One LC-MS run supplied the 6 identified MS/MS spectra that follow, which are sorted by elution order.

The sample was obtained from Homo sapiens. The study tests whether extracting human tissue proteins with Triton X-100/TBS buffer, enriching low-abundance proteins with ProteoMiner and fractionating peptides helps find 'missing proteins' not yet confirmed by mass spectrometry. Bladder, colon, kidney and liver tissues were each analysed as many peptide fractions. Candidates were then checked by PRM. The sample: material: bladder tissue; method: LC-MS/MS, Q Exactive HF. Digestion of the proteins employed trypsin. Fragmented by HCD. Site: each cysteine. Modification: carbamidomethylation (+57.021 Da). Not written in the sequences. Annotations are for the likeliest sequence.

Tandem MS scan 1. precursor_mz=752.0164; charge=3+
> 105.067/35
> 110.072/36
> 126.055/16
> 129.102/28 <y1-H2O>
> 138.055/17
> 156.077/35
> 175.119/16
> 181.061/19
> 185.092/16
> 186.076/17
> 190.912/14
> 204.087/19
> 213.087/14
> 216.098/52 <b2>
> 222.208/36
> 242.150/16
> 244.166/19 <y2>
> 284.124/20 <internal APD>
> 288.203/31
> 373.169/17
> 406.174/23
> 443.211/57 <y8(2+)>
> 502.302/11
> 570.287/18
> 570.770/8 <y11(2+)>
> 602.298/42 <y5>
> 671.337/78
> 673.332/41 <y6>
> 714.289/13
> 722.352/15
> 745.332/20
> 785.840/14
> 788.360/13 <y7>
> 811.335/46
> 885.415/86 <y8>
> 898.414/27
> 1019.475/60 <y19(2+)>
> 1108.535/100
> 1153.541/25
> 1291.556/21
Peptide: SQPPEKTEESPSAPDAPTCPK picked at isotope +1
Est. probability: 90%

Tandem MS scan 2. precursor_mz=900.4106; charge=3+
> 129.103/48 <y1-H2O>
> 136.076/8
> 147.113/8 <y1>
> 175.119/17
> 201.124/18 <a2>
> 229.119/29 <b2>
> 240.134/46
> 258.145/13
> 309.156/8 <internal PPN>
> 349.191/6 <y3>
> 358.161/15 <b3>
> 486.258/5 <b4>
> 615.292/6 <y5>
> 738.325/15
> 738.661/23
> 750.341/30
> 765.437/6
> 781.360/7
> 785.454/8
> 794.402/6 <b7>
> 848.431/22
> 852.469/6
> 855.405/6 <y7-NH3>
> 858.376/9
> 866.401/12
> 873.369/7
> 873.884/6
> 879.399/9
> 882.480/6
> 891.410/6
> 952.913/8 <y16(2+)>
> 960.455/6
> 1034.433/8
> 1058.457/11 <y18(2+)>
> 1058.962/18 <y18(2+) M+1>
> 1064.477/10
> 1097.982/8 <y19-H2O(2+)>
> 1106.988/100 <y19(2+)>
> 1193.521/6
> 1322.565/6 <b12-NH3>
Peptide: VEEKPPNPMEGMTEEQKEHEAMK picked at isotope +1
Est. probability: 90%

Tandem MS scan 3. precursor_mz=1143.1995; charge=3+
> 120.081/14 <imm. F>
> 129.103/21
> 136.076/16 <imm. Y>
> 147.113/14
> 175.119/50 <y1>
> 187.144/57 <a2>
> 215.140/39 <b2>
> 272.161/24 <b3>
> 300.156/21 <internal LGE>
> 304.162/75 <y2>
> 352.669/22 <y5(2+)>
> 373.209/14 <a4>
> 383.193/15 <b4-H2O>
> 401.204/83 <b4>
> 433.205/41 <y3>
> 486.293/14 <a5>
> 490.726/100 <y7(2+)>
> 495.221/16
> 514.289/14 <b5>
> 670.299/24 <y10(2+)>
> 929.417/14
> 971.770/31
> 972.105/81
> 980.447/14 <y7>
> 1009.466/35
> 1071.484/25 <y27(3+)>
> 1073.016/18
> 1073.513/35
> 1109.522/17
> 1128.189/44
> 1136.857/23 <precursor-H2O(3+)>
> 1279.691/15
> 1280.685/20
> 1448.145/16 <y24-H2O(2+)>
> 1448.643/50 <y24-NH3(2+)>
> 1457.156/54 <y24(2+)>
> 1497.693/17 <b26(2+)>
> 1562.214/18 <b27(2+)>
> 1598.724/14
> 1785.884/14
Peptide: TLGEIPTYGLAGNREEQEELMDFERDEER picked at isotope +1
Est. probability: 90%

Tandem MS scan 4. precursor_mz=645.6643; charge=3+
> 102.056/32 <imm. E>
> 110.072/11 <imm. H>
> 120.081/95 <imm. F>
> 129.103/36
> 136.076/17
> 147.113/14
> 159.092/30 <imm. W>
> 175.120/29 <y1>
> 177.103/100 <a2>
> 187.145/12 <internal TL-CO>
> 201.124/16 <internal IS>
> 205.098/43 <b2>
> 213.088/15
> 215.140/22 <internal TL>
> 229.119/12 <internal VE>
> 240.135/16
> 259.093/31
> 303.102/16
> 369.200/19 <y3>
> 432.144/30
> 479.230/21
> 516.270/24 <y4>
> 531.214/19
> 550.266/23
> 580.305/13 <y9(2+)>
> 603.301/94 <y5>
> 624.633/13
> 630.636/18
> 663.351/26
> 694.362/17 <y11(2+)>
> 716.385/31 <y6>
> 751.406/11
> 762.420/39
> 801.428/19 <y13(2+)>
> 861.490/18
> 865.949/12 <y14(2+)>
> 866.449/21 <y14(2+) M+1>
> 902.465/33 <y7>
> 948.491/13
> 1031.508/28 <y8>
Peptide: GFETLVEKEWISFGHR
Est. probability: 99%

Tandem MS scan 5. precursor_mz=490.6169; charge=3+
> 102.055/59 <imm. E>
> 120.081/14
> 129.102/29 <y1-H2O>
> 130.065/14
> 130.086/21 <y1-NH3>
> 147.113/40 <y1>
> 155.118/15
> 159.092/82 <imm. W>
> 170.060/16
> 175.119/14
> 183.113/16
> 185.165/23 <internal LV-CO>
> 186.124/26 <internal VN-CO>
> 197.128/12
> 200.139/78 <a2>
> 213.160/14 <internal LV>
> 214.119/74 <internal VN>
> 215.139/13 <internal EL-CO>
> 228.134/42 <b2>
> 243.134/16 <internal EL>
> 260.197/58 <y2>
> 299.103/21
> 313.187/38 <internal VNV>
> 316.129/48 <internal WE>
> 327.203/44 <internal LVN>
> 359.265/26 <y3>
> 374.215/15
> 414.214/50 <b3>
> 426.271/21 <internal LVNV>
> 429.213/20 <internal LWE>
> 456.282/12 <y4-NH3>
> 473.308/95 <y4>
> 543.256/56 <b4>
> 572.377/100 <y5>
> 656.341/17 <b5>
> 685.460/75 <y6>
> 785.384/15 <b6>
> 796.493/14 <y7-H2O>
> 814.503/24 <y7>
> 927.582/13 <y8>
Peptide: NLWELELVNVLK
Est. probability: 99%

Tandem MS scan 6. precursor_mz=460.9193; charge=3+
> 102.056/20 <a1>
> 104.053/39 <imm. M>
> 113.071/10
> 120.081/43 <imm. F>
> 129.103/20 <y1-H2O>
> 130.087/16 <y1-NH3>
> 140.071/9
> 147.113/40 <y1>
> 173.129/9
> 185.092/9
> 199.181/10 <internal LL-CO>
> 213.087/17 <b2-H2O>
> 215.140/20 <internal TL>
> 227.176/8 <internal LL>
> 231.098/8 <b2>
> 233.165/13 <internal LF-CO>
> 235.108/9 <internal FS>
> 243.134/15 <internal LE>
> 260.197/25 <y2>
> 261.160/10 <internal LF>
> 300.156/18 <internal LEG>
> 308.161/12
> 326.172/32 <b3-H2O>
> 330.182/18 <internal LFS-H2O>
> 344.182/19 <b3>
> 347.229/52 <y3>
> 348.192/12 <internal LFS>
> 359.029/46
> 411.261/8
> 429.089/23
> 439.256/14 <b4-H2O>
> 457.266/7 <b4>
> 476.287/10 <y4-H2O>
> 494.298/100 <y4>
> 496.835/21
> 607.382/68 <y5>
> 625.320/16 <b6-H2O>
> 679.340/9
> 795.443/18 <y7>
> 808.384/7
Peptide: ETLLEGMLFSLK
Est. probability: 99%